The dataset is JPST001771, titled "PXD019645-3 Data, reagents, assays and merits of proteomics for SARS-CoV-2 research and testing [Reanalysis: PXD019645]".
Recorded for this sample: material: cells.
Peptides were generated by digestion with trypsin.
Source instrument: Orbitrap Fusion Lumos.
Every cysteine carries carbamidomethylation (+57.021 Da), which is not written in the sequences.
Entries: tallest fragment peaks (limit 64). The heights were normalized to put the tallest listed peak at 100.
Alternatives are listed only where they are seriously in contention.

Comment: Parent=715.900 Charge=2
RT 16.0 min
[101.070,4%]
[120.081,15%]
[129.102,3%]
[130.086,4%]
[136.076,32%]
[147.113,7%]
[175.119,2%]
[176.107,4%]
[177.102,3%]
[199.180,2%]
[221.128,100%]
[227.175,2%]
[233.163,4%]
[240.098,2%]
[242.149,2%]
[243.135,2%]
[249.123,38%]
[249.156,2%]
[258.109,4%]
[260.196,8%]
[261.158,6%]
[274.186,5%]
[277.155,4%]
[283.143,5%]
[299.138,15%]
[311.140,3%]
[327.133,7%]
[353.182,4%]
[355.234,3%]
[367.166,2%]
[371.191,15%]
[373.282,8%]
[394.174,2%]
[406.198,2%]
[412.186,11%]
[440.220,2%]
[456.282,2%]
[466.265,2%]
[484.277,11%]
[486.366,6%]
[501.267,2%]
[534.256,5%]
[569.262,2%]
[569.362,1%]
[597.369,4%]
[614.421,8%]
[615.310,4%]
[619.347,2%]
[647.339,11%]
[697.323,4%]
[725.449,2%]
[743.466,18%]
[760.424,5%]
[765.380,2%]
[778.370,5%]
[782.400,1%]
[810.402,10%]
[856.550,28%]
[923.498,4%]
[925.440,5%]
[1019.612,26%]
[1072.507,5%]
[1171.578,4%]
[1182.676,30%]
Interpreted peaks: 101.07 imm. Q, 120.08 imm. F, 129.10 y1-H2O, 130.09 y1-NH3, 136.08 imm. Y, 147.11 y1, 199.18 int. LI-CO, 221.13 a2, 227.18 int. LI, 240.10 int. EQ-H2O, 242.15 int. QL, 243.14 int. LE, 249.12 b2, 258.11 int. EQ, 260.20 y2, 277.16 int. YL, 283.14 int. FY-CO, 299.14 int. YY-CO, 311.14 int. FY, 327.13 int. YY, 353.18 int. LEQ-H2O, 355.23 int. QLI, 371.19 int. LEQ, 373.28 y3, 394.17 b3-H2O, 406.20 int. YLE, 412.19 b3, 440.22 int. YYL, 484.28 int. LEQL, 486.37 y4, 534.26 int. YLEQ, 569.26 int. YYLE, 614.42 y5, 725.45 y6-H2O, 743.47 y6, 856.55 y7, 1019.61 y8, 1182.68 y9
Candidate sequences:
1. TFYYLEQLILK	99%
Modifications: none; Elemental formula: C71H107N13O18; Calculated mass: 1429.7857 Da; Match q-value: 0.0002; Precursor neutral mass: 1429.785 Da; Order taken from the database: T1-F2